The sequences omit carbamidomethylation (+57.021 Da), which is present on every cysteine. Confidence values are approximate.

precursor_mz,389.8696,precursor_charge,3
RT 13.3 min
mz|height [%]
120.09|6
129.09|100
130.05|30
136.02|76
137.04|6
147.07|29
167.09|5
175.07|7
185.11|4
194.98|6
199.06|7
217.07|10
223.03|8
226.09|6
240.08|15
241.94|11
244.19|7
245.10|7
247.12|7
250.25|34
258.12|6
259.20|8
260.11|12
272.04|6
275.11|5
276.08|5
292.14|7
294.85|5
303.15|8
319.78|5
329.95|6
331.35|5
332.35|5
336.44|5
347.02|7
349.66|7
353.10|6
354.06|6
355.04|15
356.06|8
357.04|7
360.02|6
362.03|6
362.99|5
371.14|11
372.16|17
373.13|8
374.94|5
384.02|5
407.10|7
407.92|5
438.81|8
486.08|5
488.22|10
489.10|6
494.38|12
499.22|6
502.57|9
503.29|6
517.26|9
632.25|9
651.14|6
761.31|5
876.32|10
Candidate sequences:
#1 YKDEDEKIK - 99%
Modified residues: none; Chemical formula: C51H82N12O19; Mass error: +4.3 ppm; Cleavages seen: 6 of 8; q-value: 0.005; From protein: Heat shock protein 70 (A0A913Y9W6); Protein's organism: Exaiptasia diaphana
Peak annotations:
mz,ion
129.09,y1-H2O+
136.02,imm(Y)
147.07,y1+
250.25,y4-H2O++
259.20,y4++
260.11,y2+
275.11,b2-NH3+
292.14,b2+
371.14,y3-NH3+
372.16,y6-H2O++
407.10,b3+
438.81,y7++
517.26,y4+
632.25,y5+
651.14,b5+
761.31,y6+
876.32,y7+

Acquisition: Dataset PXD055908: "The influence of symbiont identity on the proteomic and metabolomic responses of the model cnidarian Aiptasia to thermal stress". The sample was taken from Exaiptasia diaphana. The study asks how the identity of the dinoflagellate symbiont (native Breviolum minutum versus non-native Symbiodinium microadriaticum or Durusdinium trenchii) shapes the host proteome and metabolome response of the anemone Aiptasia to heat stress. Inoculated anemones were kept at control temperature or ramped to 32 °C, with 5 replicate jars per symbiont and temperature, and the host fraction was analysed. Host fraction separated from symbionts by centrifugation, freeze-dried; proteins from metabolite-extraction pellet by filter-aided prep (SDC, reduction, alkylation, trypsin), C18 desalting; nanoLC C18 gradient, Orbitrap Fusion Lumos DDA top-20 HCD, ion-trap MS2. Experimental condition: material: host tissue fraction (symbionts removed). The protein sample was treated with trypsin for digestion. Run on Orbitrap Fusion Lumos, fragmented with HCD. The fragment scans are low resolution (about ±0.5 m/z).